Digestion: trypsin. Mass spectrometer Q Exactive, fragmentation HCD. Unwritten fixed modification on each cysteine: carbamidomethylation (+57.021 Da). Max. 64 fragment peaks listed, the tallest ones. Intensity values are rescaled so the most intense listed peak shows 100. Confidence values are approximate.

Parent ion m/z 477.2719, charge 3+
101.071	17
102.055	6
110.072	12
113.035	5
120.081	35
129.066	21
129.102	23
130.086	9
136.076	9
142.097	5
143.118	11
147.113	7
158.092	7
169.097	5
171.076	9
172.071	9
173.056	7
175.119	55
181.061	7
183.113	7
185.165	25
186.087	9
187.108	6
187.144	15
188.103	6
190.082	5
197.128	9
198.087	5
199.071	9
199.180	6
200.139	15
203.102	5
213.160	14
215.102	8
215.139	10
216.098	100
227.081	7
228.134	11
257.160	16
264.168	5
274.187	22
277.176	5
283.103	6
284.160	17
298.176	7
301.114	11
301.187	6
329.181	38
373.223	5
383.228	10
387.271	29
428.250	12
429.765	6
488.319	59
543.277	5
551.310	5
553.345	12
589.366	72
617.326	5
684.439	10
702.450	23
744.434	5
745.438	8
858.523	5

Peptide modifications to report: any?
None to report.

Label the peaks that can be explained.
m/z 101.071: Q immonium
m/z 158.092: y1-NH3
m/z 173.056: internal-DG
m/z 175.119: y1
m/z 185.165: internal-IV-CO
m/z 186.087: internal-GQ
m/z 187.108: internal-VD-CO
m/z 187.144: internal-LT-CO
m/z 188.103: a2
m/z 197.128: internal-LT-H2O
m/z 198.087: b2-H2O
m/z 199.071: b2-NH3
m/z 200.139: internal-NI-CO
m/z 203.102: internal-TT
m/z 213.160: internal-IV
m/z 215.102: internal-VD
m/z 215.139: internal-LT
m/z 216.098: b2
m/z 228.134: internal-NI
m/z 257.160: y2-NH3
m/z 274.187: y2
m/z 301.114: internal-DGQ
m/z 301.187: a3
m/z 329.181: b3
m/z 387.271: y3
m/z 428.250: b4
m/z 488.319: y4
m/z 543.277: b5
m/z 551.310: y10++
m/z 589.366: y5
m/z 684.439: y6-H2O
m/z 702.450: y6

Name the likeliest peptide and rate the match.
  TNIVDGQLTTIVR [99%]